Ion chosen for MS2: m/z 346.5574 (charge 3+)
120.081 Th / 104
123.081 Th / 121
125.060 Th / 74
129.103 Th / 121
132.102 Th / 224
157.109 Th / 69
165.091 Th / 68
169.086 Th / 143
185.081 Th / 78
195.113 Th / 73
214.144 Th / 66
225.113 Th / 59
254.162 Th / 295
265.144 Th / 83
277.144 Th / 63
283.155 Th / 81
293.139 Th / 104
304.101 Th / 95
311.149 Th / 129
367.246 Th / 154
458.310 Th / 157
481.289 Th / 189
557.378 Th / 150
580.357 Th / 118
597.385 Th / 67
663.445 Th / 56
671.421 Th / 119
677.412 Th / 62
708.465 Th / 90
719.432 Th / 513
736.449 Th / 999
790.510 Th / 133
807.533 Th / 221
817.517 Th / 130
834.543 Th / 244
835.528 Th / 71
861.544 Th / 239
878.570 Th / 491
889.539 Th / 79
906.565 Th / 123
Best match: RPLNVRVAL
Probability correct: 0.99
Mods: none
Molecular formula: C46H84N16O11
Calculated mass: 1036.6505 Da
Mass error: -0.2 ppm
Backbone bonds with an ion: 6 of 8
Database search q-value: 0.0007
Protein's organism: Homo sapiens
Peak labels: 132.102 (y1); 254.162 (b2); 367.246 (b3); 458.310 (y4); 481.289 (b4); 557.378 (y5); 580.357 (b5); 671.421 (y6); 719.432 (b6-NH3); 807.533 (a7); 817.517 (b7-H2O); 835.528 (b7); 878.570 (a8); 889.539 (b8-NH3); 906.565 (b8)

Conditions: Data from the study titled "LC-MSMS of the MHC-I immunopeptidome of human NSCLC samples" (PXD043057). The origin of the sample is Homo sapiens. Experimental condition: material: lung tumor tissue; clinical group: non-small cell lung carcinoma; extract: MHC class I immunoprecipitation (W6/32), eluted peptides. Data were acquired on peptides that had not been treated with a protease. Acquisition was done on orbitrap.